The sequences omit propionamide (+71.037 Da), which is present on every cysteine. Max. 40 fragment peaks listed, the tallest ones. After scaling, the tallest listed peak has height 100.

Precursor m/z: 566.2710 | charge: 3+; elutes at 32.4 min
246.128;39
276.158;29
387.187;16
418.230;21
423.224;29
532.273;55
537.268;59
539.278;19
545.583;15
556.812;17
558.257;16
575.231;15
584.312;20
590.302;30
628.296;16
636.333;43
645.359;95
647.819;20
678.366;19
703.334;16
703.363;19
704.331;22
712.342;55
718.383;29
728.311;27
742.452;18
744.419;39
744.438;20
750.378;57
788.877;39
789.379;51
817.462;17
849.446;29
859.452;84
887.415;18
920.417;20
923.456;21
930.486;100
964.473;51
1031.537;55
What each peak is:
276.158	y2 +EK
423.224	y3 +F
537.268	y4 +N
636.333	y5 +V
750.378	y6 +N
849.446	y7 +V
964.473	y8 +D
590.302	y10^2+ +SK
647.819	y11^2+ +D
712.342	y12^2+ +E
703.334	y12-H2O^2+
246.128	a2
Proposed peptide: CVEDSKDVNVNFEK (99%)
Modified residues: only the fixed ones | Monoisotopic mass: 1695.7774 Da | Error: +8.1 ppm | Bonds covered: 10 of 13 | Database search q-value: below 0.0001 | Organism: Homo sapiens | Neutral mass: 1695.791 Da | Residues whose order the peaks leave open: C1-V2, S5-K6, E13-K14

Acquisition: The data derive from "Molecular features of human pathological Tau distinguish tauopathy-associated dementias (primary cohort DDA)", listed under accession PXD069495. Biological source: Homo sapiens. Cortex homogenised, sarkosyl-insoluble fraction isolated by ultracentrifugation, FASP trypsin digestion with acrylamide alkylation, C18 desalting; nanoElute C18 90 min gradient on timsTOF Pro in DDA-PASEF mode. The digest was prepared with trypsin. Spectra from timsTOF Pro.